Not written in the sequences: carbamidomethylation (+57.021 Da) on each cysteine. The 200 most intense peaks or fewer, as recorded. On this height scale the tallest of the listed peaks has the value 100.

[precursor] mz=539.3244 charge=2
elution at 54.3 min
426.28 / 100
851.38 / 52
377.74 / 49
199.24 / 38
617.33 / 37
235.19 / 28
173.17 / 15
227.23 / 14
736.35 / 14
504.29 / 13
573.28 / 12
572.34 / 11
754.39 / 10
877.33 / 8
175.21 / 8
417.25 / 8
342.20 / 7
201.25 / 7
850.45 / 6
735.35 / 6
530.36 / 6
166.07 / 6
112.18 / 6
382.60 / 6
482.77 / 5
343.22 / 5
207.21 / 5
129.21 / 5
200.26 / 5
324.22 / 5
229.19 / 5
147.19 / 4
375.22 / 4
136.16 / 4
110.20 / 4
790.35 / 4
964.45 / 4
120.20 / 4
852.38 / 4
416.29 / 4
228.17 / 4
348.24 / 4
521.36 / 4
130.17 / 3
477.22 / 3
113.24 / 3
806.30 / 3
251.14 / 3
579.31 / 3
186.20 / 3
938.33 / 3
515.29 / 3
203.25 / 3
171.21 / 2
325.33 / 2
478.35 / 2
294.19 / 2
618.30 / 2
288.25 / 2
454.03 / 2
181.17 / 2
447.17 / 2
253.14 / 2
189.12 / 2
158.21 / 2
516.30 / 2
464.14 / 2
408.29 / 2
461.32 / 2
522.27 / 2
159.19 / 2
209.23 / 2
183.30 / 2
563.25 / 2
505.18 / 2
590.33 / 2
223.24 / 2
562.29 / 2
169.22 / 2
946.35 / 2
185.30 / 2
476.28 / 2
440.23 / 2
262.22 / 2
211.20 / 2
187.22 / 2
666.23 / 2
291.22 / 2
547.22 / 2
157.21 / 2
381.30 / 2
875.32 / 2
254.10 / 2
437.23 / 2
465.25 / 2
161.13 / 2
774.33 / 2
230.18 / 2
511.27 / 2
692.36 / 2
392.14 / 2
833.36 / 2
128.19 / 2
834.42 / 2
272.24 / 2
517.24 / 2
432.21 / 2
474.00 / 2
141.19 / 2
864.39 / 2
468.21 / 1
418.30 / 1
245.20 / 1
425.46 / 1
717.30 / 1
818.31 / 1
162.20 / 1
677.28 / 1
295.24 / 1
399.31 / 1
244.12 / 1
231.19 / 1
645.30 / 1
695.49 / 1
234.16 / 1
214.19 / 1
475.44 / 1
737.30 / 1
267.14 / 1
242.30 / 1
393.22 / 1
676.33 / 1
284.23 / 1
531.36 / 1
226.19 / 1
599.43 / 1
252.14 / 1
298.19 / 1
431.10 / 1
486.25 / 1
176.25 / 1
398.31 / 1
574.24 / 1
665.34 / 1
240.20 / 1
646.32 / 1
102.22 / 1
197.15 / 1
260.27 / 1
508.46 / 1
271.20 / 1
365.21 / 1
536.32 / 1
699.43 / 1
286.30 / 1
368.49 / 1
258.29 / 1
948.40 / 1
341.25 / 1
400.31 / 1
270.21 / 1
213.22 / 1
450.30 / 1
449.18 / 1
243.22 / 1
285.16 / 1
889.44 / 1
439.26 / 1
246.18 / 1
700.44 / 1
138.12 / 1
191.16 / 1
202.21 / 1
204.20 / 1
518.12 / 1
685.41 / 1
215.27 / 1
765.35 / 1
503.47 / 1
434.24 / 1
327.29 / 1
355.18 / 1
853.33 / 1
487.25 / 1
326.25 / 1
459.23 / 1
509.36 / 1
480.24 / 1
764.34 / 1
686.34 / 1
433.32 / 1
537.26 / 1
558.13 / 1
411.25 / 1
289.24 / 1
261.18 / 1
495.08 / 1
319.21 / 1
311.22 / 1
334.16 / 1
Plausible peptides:
1. LLPHIEISR (99%)
Molecular formula: C49H84N14O13 | Monoisotopic mass: 1076.6342 Da | Mass error: +0.0 ppm | Share of listed intensity explained: 46% | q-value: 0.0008 | Measured neutral mass: 1076.634 Da
Peaks accounted for:
110.20  immonium H
175.21  y1
199.24  a2
227.23  b2
324.22  b3
375.22  y3
377.74  y6^2
426.28  y7^2
504.29  y4
505.18  y4+i
530.36  precursor-18^2
617.33  y5
618.30  y5+i
736.35  y6-18
737.30  y6-18+i
754.39  y6
851.38  y7
852.38  y7+i
964.45  y8

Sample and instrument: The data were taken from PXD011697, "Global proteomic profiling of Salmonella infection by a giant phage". Sampled organism(s): Salmonella phage SPN3US. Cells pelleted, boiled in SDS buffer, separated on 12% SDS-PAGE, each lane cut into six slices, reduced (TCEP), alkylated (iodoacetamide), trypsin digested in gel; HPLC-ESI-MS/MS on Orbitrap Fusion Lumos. Sample details: material: cells; medium: M9CA medium with glucose. Proteins were cut into peptides with trypsin. MS/MS acquired on Orbitrap Fusion Lumos. Fragment tolerance: 0.5 m/z.